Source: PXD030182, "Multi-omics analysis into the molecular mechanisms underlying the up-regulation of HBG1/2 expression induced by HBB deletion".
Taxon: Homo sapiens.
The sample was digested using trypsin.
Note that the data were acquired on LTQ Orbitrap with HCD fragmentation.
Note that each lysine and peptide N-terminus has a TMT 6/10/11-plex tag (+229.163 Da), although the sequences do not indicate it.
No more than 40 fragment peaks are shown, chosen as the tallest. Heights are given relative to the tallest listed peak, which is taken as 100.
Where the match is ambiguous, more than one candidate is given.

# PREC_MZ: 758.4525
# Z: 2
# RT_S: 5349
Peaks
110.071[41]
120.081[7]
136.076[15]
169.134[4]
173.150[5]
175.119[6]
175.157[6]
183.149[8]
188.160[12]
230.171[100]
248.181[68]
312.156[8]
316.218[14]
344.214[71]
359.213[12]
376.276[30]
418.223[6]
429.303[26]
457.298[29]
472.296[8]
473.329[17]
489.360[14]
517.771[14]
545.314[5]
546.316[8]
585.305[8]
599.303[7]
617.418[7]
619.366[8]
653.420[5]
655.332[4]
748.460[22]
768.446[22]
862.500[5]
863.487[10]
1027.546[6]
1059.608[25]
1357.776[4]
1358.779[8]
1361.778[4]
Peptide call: NLPVDMQLK - 0.99
PTMs: only the fixed ones
Chemical formula: C62[13C]8H120N14[15N]2O18S
Calculated monoisotopic mass: 1514.8896 Da
Matched intensity: 57%
Organism: Homo sapiens
Order taken from the database: P3-V4
Annotation:
ion	m/z
tag ion	230.171
b1	344.214
y1	376.276
b2	457.298
a2	429.303
y7	1059.608
b5	768.446
y4	748.460
y2	489.360
a1	316.218
y5	863.487
int PVD	312.156
y3	617.418
b7	1027.546
b4	653.420